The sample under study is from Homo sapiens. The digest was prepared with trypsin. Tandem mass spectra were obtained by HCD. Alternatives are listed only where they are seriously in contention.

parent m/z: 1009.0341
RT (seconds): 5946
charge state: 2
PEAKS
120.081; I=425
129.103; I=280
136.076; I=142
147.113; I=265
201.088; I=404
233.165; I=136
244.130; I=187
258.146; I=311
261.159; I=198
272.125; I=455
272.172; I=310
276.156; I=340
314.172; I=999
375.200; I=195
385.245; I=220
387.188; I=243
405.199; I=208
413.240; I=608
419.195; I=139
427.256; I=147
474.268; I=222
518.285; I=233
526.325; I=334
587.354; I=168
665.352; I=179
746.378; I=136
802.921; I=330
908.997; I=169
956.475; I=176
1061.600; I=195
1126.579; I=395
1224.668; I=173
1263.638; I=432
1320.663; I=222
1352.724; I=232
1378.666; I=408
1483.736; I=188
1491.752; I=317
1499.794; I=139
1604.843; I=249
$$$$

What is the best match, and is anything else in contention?
AELVLLDHGLYQFLEEK (near certain, 99%)

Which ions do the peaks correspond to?
120.081 -> immonium F, 129.103 -> y1-H2O, 136.076 -> immonium Y, 147.113 -> y1, 201.088 -> b2, 233.165 -> int FL-CO, 258.146 -> y2-H2O, 261.159 -> int FL, 276.156 -> y2, 314.172 -> b3, 385.245 -> a4, 387.188 -> y3-H2O, 405.199 -> y3, 413.240 -> b4, 518.285 -> y4, 526.325 -> b5, 665.352 -> y5, 746.378 -> y12²⁺, 802.921 -> y13²⁺, 908.997 -> y15²⁺, 956.475 -> y7, 1061.600 -> b10, 1126.579 -> y9, 1224.668 -> b11, 1263.638 -> y10, 1352.724 -> b12, 1378.666 -> y11, 1491.752 -> y12, 1499.794 -> b13, 1604.843 -> y13

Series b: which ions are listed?
b2, b3, b4, b5, b10, b11, b12 and b13.

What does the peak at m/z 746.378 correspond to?
The ion y12²⁺ accounts for m/z 746.378: the last 12 residues (LDHGLYQFLEEK), charge 2+.

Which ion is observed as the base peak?
Ion b3 is the peak at m/z 314.172: the first 3 residues (AEL), charge 1+.

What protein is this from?
Uncharacterized aarF domain-containing protein kinase 5 (ADCK5, Q3MIX3), residues 376 to 392.